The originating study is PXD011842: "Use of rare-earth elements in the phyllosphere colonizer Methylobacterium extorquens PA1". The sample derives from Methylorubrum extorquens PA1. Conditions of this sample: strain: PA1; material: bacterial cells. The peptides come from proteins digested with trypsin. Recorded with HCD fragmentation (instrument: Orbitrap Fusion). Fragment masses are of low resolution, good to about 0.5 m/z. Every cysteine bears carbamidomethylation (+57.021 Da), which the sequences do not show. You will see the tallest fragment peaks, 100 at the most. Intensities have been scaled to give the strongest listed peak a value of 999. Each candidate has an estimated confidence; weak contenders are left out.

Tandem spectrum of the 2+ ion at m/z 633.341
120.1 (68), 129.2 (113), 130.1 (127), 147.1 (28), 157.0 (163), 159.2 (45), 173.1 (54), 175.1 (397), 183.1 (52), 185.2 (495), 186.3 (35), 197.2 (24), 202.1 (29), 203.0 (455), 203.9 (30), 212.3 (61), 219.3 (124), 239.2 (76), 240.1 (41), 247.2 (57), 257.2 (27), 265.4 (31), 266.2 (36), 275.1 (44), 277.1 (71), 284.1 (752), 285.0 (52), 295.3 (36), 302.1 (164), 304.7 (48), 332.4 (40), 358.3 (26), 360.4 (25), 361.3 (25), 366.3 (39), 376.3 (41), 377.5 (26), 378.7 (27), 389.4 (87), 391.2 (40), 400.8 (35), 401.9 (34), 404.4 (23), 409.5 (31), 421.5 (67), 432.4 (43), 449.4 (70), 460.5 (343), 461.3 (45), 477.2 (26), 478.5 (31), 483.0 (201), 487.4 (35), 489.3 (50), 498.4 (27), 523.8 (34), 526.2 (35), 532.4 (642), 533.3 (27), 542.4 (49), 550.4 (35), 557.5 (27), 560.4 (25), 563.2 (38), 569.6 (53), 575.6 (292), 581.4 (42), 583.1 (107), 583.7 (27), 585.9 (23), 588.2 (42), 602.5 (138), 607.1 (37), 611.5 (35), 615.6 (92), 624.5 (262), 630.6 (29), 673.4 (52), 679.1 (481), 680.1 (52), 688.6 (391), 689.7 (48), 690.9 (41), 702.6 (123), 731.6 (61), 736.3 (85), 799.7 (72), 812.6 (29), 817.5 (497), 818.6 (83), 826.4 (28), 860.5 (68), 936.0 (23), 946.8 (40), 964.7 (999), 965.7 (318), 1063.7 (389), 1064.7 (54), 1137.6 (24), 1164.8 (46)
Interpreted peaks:
- 332.4: y3
- 389.4: y4
- 460.5: y5
- 575.6: y6
- 688.6: y7
- 817.5: y8
- 964.7: y9
- 483.0: y9^2+
- 1063.7: y10
- 532.4: y10^2+
- 1164.8: y11
- 583.1: y11^2+
- 203.0: b2
- 302.1: b3
- 449.4: b4
- 129.2: y1-H2O
- 130.1: y1-NH3
- 557.5: y6-H2O
- 799.7: y8-H2O
- 185.2: b2-H2O
- 284.1: b3-H2O
- 175.1: a2
- 550.4: a5
- 624.5: prec-H2O^2+
- 461.3: y5 isotope
- 689.7: y7 isotope
- 818.6: y8 isotope
- 965.7: y9 isotope
- 1064.7: y10 isotope
Candidate: TTVFEIDAGGKK (99%)
Modifications: none | Calculated mass: 1264.6663 Da | Cleavages seen: 9 of 11 | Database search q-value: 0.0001 | Organism: Methylorubrum extorquens | Order taken from the database: G10-K12